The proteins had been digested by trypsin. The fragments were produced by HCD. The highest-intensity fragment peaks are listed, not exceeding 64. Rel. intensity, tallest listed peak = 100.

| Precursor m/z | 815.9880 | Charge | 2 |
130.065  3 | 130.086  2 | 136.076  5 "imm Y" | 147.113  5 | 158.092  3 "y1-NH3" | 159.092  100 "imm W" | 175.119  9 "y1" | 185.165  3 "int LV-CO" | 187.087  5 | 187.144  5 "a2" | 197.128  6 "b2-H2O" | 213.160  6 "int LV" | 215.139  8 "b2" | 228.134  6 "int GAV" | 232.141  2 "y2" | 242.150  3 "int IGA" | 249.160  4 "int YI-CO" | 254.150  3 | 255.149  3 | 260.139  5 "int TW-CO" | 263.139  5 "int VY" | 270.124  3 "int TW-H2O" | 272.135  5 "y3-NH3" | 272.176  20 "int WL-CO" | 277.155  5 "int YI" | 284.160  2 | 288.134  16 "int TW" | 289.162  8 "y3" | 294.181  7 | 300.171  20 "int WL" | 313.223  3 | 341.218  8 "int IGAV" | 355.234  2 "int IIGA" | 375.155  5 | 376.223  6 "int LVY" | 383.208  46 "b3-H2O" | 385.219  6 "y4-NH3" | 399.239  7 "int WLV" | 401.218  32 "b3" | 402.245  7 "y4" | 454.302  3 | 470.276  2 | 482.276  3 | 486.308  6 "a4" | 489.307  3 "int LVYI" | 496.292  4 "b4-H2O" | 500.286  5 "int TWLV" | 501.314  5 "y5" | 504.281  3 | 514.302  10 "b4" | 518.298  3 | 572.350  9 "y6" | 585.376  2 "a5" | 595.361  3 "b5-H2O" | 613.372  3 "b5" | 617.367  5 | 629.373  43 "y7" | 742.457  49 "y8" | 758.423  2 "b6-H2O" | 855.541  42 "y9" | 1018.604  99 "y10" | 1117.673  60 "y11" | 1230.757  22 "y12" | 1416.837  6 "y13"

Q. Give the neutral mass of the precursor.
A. Mass (neutral) 1629.961 Da, computed as (m/z − 1.00728) × 2.

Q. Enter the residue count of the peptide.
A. 15 residues in total.

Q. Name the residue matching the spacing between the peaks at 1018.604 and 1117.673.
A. For a gap of 99.069, the match is valine (V), with residue mass 99.068.

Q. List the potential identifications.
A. LTWLVYIIGAVIGGR
P(correct): 0.99
Other possibilities: none close

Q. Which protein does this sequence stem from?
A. Exportin-7 (XPO7, Q9UIA9), residues 493 to 507.

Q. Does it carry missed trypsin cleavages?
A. No.